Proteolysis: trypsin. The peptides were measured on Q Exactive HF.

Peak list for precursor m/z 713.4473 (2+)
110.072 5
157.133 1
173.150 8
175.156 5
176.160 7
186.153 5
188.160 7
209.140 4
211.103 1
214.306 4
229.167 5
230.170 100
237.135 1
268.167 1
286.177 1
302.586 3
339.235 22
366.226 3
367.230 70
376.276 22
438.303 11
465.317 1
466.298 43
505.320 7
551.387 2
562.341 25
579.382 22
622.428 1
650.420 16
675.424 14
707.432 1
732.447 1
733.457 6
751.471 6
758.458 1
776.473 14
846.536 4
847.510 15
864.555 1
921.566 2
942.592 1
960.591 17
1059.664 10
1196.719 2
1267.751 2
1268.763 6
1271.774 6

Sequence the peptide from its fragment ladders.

Precursor record: m/z 713.4473 | charge 2+ | neutral mass 1424.880 Da.

The y ladder begins at 19.018 (water plus a proton) and is read from the C-terminus:
y1 376.276: +357.258 = K(+229.16)
y2 505.320: +129.044 = E
y3 562.341: +57.021 = G
y4 675.424: +113.083 = L/I
y5 776.473: +101.049 = T
y6 847.510: +71.037 = A
y7 960.591: +113.081 = L/I
y8 1059.664: +99.073 = V
Last y ion to whole peptide (MH+): 366.22 = H with the terminal +229.16

Starting from a proton (1.007), the b series reads from the N-terminus:
b1 367.230: +366.223 = H with the terminal +229.16
b2 466.298: +99.068 = V
b3 579.382: +113.084 = L/I
b4 650.420: +71.038 = A
b5 751.471: +101.051 = T
b6 864.555: +113.084 = L/I
b7 921.566: +57.011 = G
Between the last b ion and the whole peptide (MH+ - H2O): 486.31 = maybe E + K(+229.16); order not shown

Peptide: (+229.16)-HVLATLGEK(+229.16) | calculated mass: 1424.876 Da. Note that the steps do not separate L from I.

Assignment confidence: very strong, 99%
Fragment assignments: 110.072 [imm(H)], 230.170 [whole tag], 268.167 [internal-LAT-H2O], 286.177 [internal-LAT], 339.235 [a1], 367.230 [b1], 376.276 [y1], 438.303 [a2], 466.298 [b2], 505.320 [y2], 551.387 [a3], 562.341 [y3], 579.382 [b3], 622.428 [a4], 650.420 [b4], 675.424 [y4], 733.457 [b5-H2O], 751.471 [b5], 758.458 [y5-H2O], 776.473 [y5], 846.536 [b6-H2O], 847.510 [y6], 864.555 [b6], 921.566 [b7], 942.592 [y7-H2O], 960.591 [y7], 1059.664 [y8]